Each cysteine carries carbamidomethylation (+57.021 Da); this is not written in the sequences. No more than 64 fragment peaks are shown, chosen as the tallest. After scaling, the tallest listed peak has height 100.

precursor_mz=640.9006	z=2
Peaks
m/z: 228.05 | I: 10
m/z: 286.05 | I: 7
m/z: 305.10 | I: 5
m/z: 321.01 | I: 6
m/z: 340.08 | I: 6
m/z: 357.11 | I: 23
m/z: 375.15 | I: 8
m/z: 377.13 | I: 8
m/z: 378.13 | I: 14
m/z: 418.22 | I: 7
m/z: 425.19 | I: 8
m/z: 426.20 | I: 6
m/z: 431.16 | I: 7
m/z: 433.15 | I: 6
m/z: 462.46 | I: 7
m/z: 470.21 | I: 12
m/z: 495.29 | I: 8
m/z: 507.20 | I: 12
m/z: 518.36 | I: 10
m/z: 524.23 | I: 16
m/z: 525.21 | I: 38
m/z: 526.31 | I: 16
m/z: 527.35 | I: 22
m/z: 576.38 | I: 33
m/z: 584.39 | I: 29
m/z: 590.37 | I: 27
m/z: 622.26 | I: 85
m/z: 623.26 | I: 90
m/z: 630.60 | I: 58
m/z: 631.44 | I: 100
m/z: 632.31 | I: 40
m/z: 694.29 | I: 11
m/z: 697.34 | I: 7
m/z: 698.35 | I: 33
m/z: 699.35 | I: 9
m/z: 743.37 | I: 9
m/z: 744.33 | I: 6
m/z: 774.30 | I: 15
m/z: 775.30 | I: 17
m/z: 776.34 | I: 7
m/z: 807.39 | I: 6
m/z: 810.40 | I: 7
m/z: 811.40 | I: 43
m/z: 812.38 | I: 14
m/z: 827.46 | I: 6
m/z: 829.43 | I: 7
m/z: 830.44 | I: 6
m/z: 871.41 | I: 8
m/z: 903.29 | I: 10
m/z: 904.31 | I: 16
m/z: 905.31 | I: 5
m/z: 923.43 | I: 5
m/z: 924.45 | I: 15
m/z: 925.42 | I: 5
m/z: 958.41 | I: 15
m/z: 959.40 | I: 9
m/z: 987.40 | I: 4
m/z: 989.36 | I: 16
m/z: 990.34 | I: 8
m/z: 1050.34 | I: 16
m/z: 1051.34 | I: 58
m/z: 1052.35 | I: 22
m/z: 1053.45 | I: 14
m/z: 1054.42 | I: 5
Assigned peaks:
y6+	698.35
y7+ +L	811.40
y8+ +I	924.45
y9++ +E	527.35
y10++ +N	584.39
b2+ +IN	228.05
b3+ +E	357.11
b4+ +I	470.21
b3-NH3+	340.08
a8+	827.46
parent-H2O++	631.44
y6+ isotope	699.35
y7+ isotope	812.38
y8+ isotope	925.42
Putative peptide: INEILSNALK[Label:2H(4)]R[Label:13C(6)] (99%)
Modified residues: a SILAC label on K10 and a heavy SILAC label on R11
Chemical formula: C49[13C]6H95[2H]4N17O17
Monoisotopic mass: 1279.7857 Da
Precursor error: +0.7 ppm
Cleavages seen: 5 of 10
Protein: Heterogeneous nuclear ribonucleoprotein M (HNRNPM, P52272)
Taxon: Homo sapiens
Residues whose order the peaks leave open: S6-R11

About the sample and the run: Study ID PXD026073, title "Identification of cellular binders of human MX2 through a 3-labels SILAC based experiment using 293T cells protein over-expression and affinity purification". Sampled organism(s): Homo sapiens. Recorded for this sample: strain: 293T; material: cell lysate; extract: streptavidin affinity purification. Protein digestion was performed with trypsin. Source instrument: LTQ Orbitrap Velos. Fragment masses are of low resolution, good to about 0.5 m/z.